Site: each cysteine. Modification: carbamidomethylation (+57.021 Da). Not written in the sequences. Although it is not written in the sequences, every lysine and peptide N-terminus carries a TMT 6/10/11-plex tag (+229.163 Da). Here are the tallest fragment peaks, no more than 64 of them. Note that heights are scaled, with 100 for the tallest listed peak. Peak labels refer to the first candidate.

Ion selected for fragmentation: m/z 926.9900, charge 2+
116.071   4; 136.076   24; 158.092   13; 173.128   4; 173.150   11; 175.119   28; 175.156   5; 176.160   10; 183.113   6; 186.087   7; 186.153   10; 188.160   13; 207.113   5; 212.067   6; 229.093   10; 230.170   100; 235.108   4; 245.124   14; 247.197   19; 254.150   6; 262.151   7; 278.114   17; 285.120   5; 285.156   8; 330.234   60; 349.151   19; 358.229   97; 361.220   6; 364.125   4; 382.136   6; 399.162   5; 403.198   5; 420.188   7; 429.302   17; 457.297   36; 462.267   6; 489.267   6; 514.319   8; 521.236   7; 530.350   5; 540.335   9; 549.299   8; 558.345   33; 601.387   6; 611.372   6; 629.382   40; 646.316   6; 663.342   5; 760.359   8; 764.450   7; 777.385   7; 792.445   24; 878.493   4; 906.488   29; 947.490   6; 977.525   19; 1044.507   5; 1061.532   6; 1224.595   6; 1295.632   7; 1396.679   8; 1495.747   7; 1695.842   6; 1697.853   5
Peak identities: y1 +R = 175.12, y2 +S = 262.15, y3 +V = 361.22, y4 +T = 462.27, y5 +S = 549.30, y6 +N = 663.34, y7 +N = 777.39, y9 +AV = 947.49, y10 +N = 1061.53, y11 +Y = 1224.60, y12 +A = 1295.63, y13 +T = 1396.68, y14 +V = 1495.75, b1 +Q = 358.23, b2 +V = 457.30, b3 +T = 558.35, b4 +A = 629.38, b5 +Y = 792.45, b6 +N = 906.49, b7 +A = 977.53, y1-17 = 158.09, y2-17 = 245.12, y6-17 = 646.32, y7-17 = 760.36, y10-17 = 1044.51, b3-18 = 540.34, b4-18 = 611.37, a1 = 330.23, a2 = 429.30, a3 = 530.35, a4 = 601.39, a5 = 764.45, a6 = 878.49, int. NA = 186.09, int. AY-28 = 207.11, int. NN = 229.09, int. AY = 235.11, int. YN = 278.11, int. NAV = 285.16, int. AYN = 349.15, int. AYNA = 420.19, imm(Y) = 136.08, whole tag = 230.17
Best hit: QVTAYNAVNNSTVSR (99%)
PTMs: only the fixed ones | Molecular formula: C75[13C]4H130N23[15N]O27 | Calculated mass: 1851.9642 Da | Precursor error: +0.7 ppm | Cleavages seen: 14 of 14 | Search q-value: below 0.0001 | Species: Mus musculus | Neutral mass: 1851.965 Da | Residues the ladder does not order: none

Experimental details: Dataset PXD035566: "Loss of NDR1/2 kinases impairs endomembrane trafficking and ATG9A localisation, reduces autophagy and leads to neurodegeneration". The sample is from Mus musculus. Recorded for this sample: strain: C57BL/6J background; material: hippocampus; time: postnatal day 20; extract: total proteome (phospho-enrichment flow-through), high-pH reversed-phase fraction; tmt mix: 5 control and 5 Ndr1/2 double knockout hippocampi; fraction: high-pH fraction 4. The digesting enzyme was trypsin. The fragmentation method was HCD, and the measurements were made on Orbitrap Eclipse.